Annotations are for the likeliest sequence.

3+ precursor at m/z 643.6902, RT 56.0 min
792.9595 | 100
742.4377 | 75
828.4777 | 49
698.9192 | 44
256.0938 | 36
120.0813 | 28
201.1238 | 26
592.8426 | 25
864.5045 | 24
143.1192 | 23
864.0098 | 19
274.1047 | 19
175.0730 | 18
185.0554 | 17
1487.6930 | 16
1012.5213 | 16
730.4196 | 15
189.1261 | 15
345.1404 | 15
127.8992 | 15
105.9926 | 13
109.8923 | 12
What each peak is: 592.8426 is y11^2 | 698.9192 is y13^2 | 742.4377 is y14^2 | 792.9595 is y15^2 | 828.4777 is y16^2 | 274.1047 is b3 | 345.1404 is b4 | 185.0554 is b2-18 | 256.0938 is b3-18 | 175.0730 is a2 | 201.1238 is SL internal
Top hit: DSAATSLVAAIEAVLRGER - 90%
PTMs: none
Formula: C81H141N25O29
Explained intensity: 68%
Cleavages seen: 5 of 18
Protein: DNA-binding response regulator (C3Y92_11315, A0A4P6HKT6)
Residues: 109-127
Residues whose order the peaks leave open: D1-A3, L7-V8, A9-R19

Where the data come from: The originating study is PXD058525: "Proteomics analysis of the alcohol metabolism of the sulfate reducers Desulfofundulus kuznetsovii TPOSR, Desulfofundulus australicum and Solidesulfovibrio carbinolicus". The sample: material: cells; genotype: wild type; treatment: electron donor: methanol; dose: 20 mM; medium: sulfate basal medium with cobalt and vitamin B12; time: mid-exponential phase. Protein digestion was performed with trypsin. Precursors were fragmented using HCD; instrument: Orbitrap Exploris 480.